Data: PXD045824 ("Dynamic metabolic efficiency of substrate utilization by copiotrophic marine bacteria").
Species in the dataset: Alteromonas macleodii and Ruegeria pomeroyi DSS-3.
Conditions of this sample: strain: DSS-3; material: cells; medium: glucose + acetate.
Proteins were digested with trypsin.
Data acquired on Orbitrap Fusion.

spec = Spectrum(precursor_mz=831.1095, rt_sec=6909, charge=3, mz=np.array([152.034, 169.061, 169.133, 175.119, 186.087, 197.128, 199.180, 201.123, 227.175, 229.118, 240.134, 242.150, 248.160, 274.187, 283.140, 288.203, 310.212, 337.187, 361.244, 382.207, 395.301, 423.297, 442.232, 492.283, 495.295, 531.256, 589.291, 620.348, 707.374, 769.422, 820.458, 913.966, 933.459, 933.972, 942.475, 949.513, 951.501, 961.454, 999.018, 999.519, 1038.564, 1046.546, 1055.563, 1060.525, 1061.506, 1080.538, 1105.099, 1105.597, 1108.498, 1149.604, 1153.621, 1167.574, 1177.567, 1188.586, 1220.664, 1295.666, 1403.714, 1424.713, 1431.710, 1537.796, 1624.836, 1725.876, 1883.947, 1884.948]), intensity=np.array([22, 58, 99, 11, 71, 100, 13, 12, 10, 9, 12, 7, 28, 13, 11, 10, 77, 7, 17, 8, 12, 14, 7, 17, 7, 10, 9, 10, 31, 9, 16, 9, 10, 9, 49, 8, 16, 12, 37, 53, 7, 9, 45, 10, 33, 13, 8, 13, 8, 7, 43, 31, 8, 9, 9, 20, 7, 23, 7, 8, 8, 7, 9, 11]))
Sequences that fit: {"GQPVLLGTTSIEKSEMLSQMLTK": "very high"}
Molecular formula: C107H187N27O36S2
Precursor error: -0.3 ppm
Intensity explained: 78%
Bond coverage: 20 of 22
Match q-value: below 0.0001
From protein: Protein translocase subunit SecA 1 (secA1, Q5LWK0)
Organism: Ruegeria pomeroyi
Measured neutral mass: 2490.307 Da
Order not shown by the fragments: G1-Q2, T22-K23
Peak identities:
* 169.061 = b2-NH3
* 169.133 = PV-CO internal
* 186.087 = b2
* 197.128 = PV internal
* 199.180 = LL-CO internal
* 201.123 = SI internal
* 227.175 = LL internal
* 248.160 = y2
* 283.140 = b3
* 310.212 = PVL internal
* 361.244 = y3
* 382.207 = b4
* 423.297 = PVLL internal
* 492.283 = y4
* 495.295 = b5
* 620.348 = y5
* 707.374 = y6
* 820.458 = y7
* 913.966 = y16^2
* 942.475 = y17^2
* 951.501 = y8
* 999.018 = y18^2
* 999.519 = y18^2 iso1
* 1046.546 = y19-H2O^2
* 1055.563 = y19^2
* 1080.538 = y9
* 1105.099 = y20^2
* 1105.597 = y20^2 iso1
* 1153.621 = y21^2
* 1167.574 = y10
* 1295.666 = y11
* 1424.713 = y12
* 1537.796 = y13
* 1624.836 = y14
* 1725.876 = y15
* 1883.947 = y17
* 1884.948 = y17 iso1